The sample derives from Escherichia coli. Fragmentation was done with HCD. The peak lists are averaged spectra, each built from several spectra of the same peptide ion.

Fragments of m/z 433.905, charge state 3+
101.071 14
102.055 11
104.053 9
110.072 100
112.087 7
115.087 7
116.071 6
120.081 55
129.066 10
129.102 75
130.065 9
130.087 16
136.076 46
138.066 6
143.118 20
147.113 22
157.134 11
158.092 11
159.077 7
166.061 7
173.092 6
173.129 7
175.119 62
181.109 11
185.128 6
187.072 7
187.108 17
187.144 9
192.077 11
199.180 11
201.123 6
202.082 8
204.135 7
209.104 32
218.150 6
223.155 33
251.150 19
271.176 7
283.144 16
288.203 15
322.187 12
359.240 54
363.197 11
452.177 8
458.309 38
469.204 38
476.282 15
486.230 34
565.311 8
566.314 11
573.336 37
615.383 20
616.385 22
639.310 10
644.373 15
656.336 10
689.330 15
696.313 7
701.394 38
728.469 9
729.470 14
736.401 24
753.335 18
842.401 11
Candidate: KENNLGADVALR (99%)
PTMs: none
Elemental formula: C54H94N18O19
Monoisotopic mass: 1298.6943 Da
Share of listed intensity explained: 33%
Bonds covered: 8 of 11
Order not fixed by the main ion series: K1-N4
Fragment annotation: E immonium 102.055; R-NH3 immonium 112.087; y1-NH3 158.092; y1 175.119; y2-NH3 271.176; y2 288.203; y3 359.240; y4 458.309; b4-NH3 469.204; b4 486.230; y5 573.336; b6-NH3 639.310; y6 644.373; b6 656.336; y7 701.394; b8 842.401